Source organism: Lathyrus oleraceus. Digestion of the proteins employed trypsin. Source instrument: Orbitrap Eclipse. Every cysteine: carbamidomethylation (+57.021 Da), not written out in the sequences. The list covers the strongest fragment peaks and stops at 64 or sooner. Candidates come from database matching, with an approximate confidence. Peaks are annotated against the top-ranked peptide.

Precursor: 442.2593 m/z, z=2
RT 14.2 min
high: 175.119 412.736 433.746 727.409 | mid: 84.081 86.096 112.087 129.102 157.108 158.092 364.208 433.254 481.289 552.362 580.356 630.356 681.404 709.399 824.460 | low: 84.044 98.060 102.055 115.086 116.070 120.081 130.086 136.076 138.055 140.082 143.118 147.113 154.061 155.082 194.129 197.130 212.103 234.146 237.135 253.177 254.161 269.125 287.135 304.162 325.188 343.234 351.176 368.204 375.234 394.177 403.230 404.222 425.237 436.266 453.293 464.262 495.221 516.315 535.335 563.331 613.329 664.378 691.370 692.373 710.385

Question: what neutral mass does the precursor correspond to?
882.504 Da, where the mass equals 2 times (m/z − 1.00728).

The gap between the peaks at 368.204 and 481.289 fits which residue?
The match is leucine or isoleucine (L/I): gap 113.085, residue mass 113.084.

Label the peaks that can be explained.
433.75  p-NH3²⁺
175.12  y1
727.41  y6
709.40  b6
481.29  b4
580.36  b5
157.11  y1-H2O
681.40  a6
433.25  p-H2O²⁺
364.21  y6²⁺
630.36  y5
86.10  imm. L/I
552.36  a5
112.09  imm. R-NH3
158.09  y1-NH3
453.29  a4
613.33  y5-NH3
692.37  b6-NH3
516.32  y4
464.26  b4-NH3
710.39  y6-NH3
287.14  y2-NH3
325.19  int. PNL
368.20  b3
563.33  b5-NH3
84.04  imm. E-H2O
212.10  int. PN
102.06  imm. E
403.23  y3
237.14  b2-NH3
254.16  b2
304.16  y2
351.18  b3-NH3

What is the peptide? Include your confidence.
RPNLVER
Match confidence: 99%

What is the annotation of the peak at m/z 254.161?
Identity of m/z 254.161: b2 - the first 2 residues (RP), charge 1+.